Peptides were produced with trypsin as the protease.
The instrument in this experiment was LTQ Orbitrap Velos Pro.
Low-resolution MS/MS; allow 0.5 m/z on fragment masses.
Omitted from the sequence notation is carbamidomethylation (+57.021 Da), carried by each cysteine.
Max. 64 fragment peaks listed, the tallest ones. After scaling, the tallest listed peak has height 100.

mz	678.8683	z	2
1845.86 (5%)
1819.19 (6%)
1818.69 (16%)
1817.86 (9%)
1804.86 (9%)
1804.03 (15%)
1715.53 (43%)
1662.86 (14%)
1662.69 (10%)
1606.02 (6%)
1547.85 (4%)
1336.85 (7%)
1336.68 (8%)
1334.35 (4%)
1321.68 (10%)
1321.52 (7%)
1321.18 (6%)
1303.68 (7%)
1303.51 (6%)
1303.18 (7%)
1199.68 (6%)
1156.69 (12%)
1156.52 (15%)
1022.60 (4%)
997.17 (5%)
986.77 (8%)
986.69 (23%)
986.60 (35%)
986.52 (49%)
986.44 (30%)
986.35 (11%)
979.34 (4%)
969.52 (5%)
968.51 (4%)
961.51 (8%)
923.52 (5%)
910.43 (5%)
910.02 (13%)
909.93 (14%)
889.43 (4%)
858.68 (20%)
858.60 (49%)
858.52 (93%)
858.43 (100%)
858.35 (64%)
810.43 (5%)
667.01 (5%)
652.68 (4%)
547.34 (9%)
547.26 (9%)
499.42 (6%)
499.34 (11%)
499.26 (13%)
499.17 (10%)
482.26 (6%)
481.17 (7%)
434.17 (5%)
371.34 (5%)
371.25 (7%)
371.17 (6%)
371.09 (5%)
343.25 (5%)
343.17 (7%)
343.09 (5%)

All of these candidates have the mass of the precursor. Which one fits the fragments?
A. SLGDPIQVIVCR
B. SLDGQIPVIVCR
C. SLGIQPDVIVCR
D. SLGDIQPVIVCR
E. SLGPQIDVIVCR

Option C. Matched b and y ions stand at 6 for A, 6 for B, 10 for C, 6 for D and 6 for E.

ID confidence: 99%
Fragment annotation: 858.43 y7+, 986.52 y8+, 1156.52 y10+, 499.26 b5+, 547.26 y4+, 481.17 b5-H2O+, 343.17 a4+, 371.25 b4+, 434.17 y3+, 923.52 b9+, 969.52 y8-NH3+, 810.43 b8+, 968.51 y8-H2O+, 1022.60 b10+